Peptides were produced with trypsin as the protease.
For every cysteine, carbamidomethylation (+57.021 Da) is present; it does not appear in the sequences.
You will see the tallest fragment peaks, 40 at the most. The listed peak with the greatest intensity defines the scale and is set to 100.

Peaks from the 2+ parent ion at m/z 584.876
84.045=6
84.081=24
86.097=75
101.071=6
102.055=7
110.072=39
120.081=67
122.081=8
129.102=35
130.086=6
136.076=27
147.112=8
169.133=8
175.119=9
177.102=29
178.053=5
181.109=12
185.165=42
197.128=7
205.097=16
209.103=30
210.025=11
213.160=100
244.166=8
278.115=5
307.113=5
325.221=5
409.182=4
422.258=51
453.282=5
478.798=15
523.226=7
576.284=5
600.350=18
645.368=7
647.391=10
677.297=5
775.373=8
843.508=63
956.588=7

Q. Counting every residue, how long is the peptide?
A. Its length is 10 residues.

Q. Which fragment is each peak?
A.
  84.045 imm Q-NH3
  84.081 imm K-NH3
  86.097 imm L/I
  101.071 imm Q
  120.081 imm F
  129.102 y1-H2O
  130.086 y1-NH3
  147.112 y1
  169.133 int PV-CO
  185.165 a2
  197.128 int PV
  213.160 b2
  244.166 y2
  325.221 int PVK
  422.258 y7(2+)
  453.282 int PVKQ
  478.798 y8(2+)
  600.350 int PVKQF
  647.391 y5
  843.508 y7
  956.588 y8

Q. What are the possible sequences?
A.
* VLIPVKQFPK (almost certain, 99%)

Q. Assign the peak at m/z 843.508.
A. m/z 843.508 is assigned as y7, that is, the last 7 residues (PVKQFPK), charge 1+.

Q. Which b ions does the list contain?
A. b2.